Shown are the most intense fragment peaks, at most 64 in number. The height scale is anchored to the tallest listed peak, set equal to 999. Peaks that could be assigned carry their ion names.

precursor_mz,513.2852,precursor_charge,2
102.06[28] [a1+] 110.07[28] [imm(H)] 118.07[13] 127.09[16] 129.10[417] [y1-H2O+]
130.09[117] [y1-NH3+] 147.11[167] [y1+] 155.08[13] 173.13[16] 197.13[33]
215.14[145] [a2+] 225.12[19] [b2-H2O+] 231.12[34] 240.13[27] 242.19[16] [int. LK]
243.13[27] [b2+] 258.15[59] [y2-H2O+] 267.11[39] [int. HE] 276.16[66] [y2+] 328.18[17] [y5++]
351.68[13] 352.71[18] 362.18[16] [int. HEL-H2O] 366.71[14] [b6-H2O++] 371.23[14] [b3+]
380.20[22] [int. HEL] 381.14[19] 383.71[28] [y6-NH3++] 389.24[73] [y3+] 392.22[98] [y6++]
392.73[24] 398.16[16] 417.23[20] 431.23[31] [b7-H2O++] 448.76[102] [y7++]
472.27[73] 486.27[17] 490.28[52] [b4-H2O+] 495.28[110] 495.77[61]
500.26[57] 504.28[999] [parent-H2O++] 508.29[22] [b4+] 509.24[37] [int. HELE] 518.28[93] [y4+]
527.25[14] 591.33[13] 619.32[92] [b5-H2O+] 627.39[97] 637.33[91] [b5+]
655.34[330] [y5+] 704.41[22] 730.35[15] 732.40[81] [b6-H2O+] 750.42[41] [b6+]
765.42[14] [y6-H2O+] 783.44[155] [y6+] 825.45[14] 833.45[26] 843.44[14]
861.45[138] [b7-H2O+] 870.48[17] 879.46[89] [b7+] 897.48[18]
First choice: ELKHELEK
Probability correct: 50%
Runners-up: EIKHELEK - 50%
Mass alone cannot separate the I and L versions.

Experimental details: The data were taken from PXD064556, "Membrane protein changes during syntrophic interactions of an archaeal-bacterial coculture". The study covers Nitratidesulfovibrio vulgaris str. Hildenborough and Methanococcus maripaludis S2. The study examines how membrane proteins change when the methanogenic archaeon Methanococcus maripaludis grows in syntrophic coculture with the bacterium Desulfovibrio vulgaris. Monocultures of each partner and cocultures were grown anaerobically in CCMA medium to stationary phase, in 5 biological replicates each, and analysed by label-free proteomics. Stationary-phase cells pelleted, washed, sonicated in Tris; 100 µg protein reduced, alkylated and trypsin-digested by protein aggregation capture; peptides analysed by EASY nanoLC1000 with Orbitrap Exploris 480 MS/MS, label-free. Sample details: treatment: monoculture; material: whole cells; medium: CCMA medium, anaerobic, 37 °C; time: stationary phase. Proteins were cut into peptides with trypsin. These are HCD spectra acquired on Orbitrap Exploris 480.